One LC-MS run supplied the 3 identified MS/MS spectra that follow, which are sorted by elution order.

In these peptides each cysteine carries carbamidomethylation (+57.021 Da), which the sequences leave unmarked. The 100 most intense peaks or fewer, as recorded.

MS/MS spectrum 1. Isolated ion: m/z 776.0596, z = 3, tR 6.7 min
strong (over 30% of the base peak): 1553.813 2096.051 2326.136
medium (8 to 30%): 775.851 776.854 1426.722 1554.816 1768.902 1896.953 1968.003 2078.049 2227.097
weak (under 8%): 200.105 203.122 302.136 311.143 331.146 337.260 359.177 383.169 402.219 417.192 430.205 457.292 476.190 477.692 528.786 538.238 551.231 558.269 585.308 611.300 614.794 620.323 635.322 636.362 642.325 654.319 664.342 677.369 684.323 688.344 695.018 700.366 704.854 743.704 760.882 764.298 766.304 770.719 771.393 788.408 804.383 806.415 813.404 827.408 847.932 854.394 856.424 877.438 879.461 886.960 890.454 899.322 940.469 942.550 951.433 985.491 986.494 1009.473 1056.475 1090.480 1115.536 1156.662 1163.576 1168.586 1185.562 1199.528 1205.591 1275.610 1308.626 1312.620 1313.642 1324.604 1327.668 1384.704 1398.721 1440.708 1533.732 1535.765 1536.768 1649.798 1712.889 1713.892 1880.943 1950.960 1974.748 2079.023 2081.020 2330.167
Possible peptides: {"VMQAQGSQLTNKYAEGYPGKR": "probable"}
Monoisotopic mass: 2325.1536 Da | Error: +1.5 ppm | Precursor neutral mass: 2325.157 Da
Identified fragments: y19 = 2096.051 | y18 = 1968.003 | y17 = 1896.953 | y16 = 1768.902 | y19-18 = 2078.049 | y20 = 2227.097 | y19-17 = 2079.023 | y8 = 877.438 | y18-17 = 1950.960 | y6 = 677.369 | b14^2+ = 760.882 | y7 = 806.415 | y7-18 = 788.408 | y15-17^2+ = 847.932 | b5 = 558.269 | y4 = 457.292 | b3 = 359.177 | b7-18 = 684.323 | MQA internal = 331.146 | b4 = 430.205 | y17-17^2+ = 940.469 | a4 = 402.219 | precursor^2+ = 1163.576 | a2 = 203.122 | b15 = 1649.798 | b12-17^2+ = 635.322

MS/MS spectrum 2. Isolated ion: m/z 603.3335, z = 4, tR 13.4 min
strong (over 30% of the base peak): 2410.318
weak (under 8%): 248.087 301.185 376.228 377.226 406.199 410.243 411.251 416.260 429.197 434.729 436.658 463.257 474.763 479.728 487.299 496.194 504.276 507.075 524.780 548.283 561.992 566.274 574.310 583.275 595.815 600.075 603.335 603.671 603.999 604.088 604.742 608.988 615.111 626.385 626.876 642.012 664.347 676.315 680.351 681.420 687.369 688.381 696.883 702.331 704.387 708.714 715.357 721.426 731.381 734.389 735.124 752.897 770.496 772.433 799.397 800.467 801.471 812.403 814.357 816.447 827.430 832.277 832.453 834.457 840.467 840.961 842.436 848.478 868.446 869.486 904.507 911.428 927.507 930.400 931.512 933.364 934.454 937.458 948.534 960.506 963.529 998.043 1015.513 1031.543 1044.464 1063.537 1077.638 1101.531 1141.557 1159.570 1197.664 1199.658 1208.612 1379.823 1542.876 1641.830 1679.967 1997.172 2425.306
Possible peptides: {"RAFLDAGHYQPLRDAIVAQLR": "probable"}
Monoisotopic mass: 2409.3029 Da | Error: +0.8 ppm | Precursor neutral mass: 2409.305 Da
Identified fragments: precursor = 2410.318 | y13 = 1542.876 | y12 = 1379.823 | precursor^4+ = 603.335 | b7 = 731.381 | y11^2+ = 626.385 | y14 = 1679.967 | y4 = 487.299 | b10 = 1159.570 | b16^3+ = 608.988 | y14^2+ = 840.467 | b10-18 = 1141.557 | b17^3+ = 642.012 | b8 = 868.446 | b8^2+ = 434.729 | y12-18^2+ = 681.420 | b14-17^2+ = 812.403 | y16^2+ = 904.507 | y7 = 770.496 | y3 = 416.260 | b18^2+ = 998.043 | y14^2+ isotope = 840.961

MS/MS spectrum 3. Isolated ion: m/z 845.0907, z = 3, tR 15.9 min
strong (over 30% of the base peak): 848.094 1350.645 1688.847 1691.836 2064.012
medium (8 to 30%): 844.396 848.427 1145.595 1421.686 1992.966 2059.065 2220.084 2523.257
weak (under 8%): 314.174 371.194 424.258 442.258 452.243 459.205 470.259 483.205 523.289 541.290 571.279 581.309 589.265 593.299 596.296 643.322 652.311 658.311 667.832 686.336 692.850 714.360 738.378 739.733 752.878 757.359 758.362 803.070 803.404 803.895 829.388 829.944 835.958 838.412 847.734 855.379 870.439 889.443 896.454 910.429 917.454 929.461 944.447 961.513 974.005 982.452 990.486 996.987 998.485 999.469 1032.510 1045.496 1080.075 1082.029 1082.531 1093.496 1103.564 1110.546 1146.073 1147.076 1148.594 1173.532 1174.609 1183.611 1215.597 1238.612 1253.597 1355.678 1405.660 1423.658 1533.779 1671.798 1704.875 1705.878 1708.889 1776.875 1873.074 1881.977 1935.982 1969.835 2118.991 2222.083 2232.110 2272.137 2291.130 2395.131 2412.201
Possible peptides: {"ELAGVAGCAVAIAPPEMYIDMAKR": "confident"}
Monoisotopic mass: 2532.2539 Da | Error: -1.4 ppm | Precursor neutral mass: 2532.250 Da
Identified fragments: y11 = 1350.645 | y19 = 2064.012 | y18 = 1992.966 | y12 = 1421.686 | y21 = 2220.084 | y22 = 2291.130 | y14^2+ = 803.404 | y22^2+ = 1146.073 | b13 = 1183.611 | b5-18 = 452.243 | y15 isotope = 1705.878 | y15 = 1704.875 | y18^2+ = 996.987 | y17 = 1935.982 | y10 = 1253.597 | y19^2+ = 1032.510 | b5 = 470.259 | b9 = 829.388 | b6-18 = 523.289 | y7 = 896.454 | b10-18 = 910.429 | y21^2+ = 1110.546 | b4 = 371.194 | b6 = 541.290 | b3 = 314.174 | y20^2+ = 1082.029

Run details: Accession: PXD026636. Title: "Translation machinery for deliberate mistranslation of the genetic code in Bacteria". Species: Escherichia coli. The study examines whether an unusual prolyl-tRNA synthetase isoform (ProRSx) and its tRNA (tRNAProA), found mainly in plant-pathogenic Streptomyces, let cells read GCU alanine codons as proline. A GFP-mCherry reporter protein was purified from Escherichia coli and analysed by mass spectrometry to detect Ala→Pro substitutions. Sample conditions: material: affinity-purified GFP-mCherry reporter protein; extract: trypsin and chymotrypsin digest. Proteins were proteolysed with trypsin. The peptides were measured on timsTOF Pro.